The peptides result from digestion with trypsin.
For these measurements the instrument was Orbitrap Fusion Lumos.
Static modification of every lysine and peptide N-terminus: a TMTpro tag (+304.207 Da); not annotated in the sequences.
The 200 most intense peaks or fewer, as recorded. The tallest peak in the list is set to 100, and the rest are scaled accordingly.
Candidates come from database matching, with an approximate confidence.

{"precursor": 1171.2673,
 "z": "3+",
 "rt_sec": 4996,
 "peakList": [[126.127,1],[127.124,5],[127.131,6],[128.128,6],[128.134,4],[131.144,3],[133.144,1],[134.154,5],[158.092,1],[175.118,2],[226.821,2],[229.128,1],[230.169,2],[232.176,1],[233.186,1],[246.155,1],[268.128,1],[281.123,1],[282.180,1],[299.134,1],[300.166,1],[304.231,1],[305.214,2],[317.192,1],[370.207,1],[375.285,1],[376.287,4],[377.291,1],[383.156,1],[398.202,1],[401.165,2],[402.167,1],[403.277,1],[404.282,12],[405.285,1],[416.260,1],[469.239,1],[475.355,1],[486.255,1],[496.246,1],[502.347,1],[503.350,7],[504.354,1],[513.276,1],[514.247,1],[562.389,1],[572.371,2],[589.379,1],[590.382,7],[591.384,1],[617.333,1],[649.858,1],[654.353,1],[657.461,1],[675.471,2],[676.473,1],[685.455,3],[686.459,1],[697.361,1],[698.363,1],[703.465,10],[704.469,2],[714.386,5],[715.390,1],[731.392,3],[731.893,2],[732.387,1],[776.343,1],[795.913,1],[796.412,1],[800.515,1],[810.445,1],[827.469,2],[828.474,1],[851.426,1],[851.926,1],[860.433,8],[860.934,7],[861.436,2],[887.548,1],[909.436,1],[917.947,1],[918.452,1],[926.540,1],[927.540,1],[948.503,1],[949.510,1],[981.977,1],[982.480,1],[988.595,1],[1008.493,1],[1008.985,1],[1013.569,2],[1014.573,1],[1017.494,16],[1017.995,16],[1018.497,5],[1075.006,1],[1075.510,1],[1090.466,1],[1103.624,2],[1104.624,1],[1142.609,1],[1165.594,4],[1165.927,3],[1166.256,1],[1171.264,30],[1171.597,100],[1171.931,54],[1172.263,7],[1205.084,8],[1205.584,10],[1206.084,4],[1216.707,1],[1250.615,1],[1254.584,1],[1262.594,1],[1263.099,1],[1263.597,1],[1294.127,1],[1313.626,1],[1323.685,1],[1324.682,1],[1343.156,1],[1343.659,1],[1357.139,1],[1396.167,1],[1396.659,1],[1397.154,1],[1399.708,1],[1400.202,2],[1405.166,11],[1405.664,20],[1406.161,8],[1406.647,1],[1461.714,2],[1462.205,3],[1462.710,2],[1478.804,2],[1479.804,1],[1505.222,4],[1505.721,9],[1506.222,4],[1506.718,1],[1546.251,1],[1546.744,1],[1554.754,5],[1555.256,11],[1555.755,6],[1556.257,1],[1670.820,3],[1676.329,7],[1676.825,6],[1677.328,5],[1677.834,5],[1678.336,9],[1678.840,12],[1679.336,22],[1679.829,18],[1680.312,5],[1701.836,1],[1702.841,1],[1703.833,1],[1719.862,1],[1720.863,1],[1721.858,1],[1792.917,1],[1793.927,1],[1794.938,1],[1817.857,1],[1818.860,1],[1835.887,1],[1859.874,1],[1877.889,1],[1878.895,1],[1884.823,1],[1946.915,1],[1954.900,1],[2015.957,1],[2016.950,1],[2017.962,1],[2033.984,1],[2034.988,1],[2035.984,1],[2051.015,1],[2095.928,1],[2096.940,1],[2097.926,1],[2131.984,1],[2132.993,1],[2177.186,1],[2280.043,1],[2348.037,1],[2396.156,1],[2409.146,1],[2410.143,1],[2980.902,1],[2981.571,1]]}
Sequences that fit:
1) VVSLPSTDIFDAQDEEYRESVLPSNVAAR [0.99]
Modified residues: only the fixed ones; Chemical formula: C147[13C]7H244N38[15N]2O53; Bonds covered: 27 of 28
Interpreted peaks: 126.127 -> reporter | 127.124 -> reporter | 127.131 -> reporter | 128.128 -> reporter | 128.134 -> reporter | 131.144 -> reporter | 133.144 -> reporter | 134.154 -> reporter | 158.092 -> y1-NH3+ | 175.118 -> y1+ | 229.128 -> y2-NH3+ | 246.155 -> y2+ | 281.123 -> int PSN-H2O | 299.134 -> int PSN | 300.166 -> y3-NH3+ | 305.214 -> intact tag | 317.192 -> y3+ | 376.287 -> a1+ | 377.291 -> a1+ isotope | 398.202 -> int PSNV | 401.165 -> int PSTD | 402.167 -> int PSTD isotope | 404.282 -> b1+ | 405.285 -> b1+ isotope | 416.260 -> y4+ | 469.239 -> int PSNVA | 475.355 -> a2+ | 503.350 -> b2+ | 504.354 -> b2+ isotope | 513.276 -> y5-NH3+ | 514.247 -> int PSTDI | 562.389 -> a3+ | 572.371 -> b3-H2O+ | 590.382 -> b3+ | 591.384 -> b3+ isotope | 617.333 -> y6+ | 649.858 -> y12++ | 675.471 -> a4+ | 676.473 -> a4+ isotope | 685.455 -> b4-H2O+ | 686.459 -> b4-H2O+ isotope | 697.361 -> y7-NH3+ | 698.363 -> y7-NH3+ isotope | 703.465 -> b4+ | 704.469 -> b4+ isotope | 714.386 -> y7+ | 715.390 -> y7+ isotope | 731.392 -> y13++ | 731.893 -> y13++ isotope | 795.913 -> y14++ | 796.412 -> y14++ isotope | 800.515 -> b5+ | 810.445 -> y8-NH3+ | 827.469 -> y8+ | 828.474 -> y8+ isotope | 851.426 -> y15-H2O++ | 851.926 -> y15-H2O++ isotope | 860.433 -> y15++ | 860.934 -> y15++ isotope | 861.436 -> y15++ 2nd isotope | 887.548 -> b6+ | 909.436 -> y16-NH3++ | 917.947 -> y16++ | 918.452 -> y16++ isotope | 926.540 -> y9+ | 927.540 -> y9+ isotope | 981.977 -> y17++ | 982.480 -> y17++ isotope | 988.595 -> b7+ | 1008.493 -> y18-H2O++ | 1008.985 -> y18-NH3++ | 1013.569 -> y10+ | 1014.573 -> y10+ isotope | 1017.494 -> y18++ | 1017.995 -> y18++ isotope | 1018.497 -> y18++ 2nd isotope | 1075.006 -> y19++ | 1075.510 -> y19++ isotope | 1103.624 -> b8+ | 1104.624 -> b8+ isotope | 1142.609 -> y11+ | 1165.594 -> precursor-NH3+++ | 1165.927 -> precursor-NH3+++ isotope | 1166.256 -> precursor-NH3+++ 2nd isotope | 1171.264 -> precursor+++ | 1171.597 -> precursor+++ isotope | 1171.931 -> precursor+++ 2nd isotope | 1172.263 -> precursor+++ 3rd isotope | 1205.084 -> y21++ | 1205.584 -> y21++ isotope | 1206.084 -> y21++ 2nd isotope | 1216.707 -> b9+ | 1262.594 -> y22++ | 1263.099 -> y22++ isotope | 1263.597 -> y22++ 2nd isotope | 1343.156 -> b21++ | 1343.659 -> b21++ isotope | 1396.167 -> y25-H2O++ | 1396.659 -> y25-NH3++ | 1397.154 -> y25-NH3++ isotope | 1399.708 -> b22++ | 1400.202 -> b22++ isotope | 1405.166 -> y25++ | 1405.664 -> y25++ isotope | 1406.161 -> y25++ 2nd isotope | 1461.714 -> y26++ | 1462.205 -> y26++ isotope | 1462.710 -> y26++ 2nd isotope | 1478.804 -> b11+ | 1479.804 -> b11+ isotope | 1505.222 -> y27++ | 1505.721 -> y27++ isotope | 1506.222 -> y27++ 2nd isotope | 1506.718 -> y27++ 3rd isotope | 1546.251 -> y28-NH3++ | 1546.744 -> y28-NH3++ isotope | 1554.754 -> y28++ | 1555.256 -> y28++ isotope | 1555.755 -> y28++ 2nd isotope | 1556.257 -> y28++ 3rd isotope | 1701.836 -> y15-H2O+ | 1702.841 -> y15-NH3+ | 1703.833 -> y15-NH3+ isotope | 1719.862 -> y15+ | 1720.863 -> y15+ isotope | 1721.858 -> y15+ 2nd isotope | 1792.917 -> b14+ | 1793.927 -> b14+ isotope | 1794.938 -> b14+ 2nd isotope | 1817.857 -> y16-NH3+ | 1818.860 -> y16-NH3+ isotope | 2015.957 -> y18-H2O+ | 2016.950 -> y18-NH3+ | 2017.962 -> y18-NH3+ isotope | 2033.984 -> y18+ | 2034.988 -> y18+ isotope | 2035.984 -> y18+ 2nd isotope | 2051.015 -> b16+ | 2131.984 -> y19-NH3+ | 2132.993 -> y19-NH3+ isotope | 2409.146 -> y21+ | 2410.143 -> y21+ isotope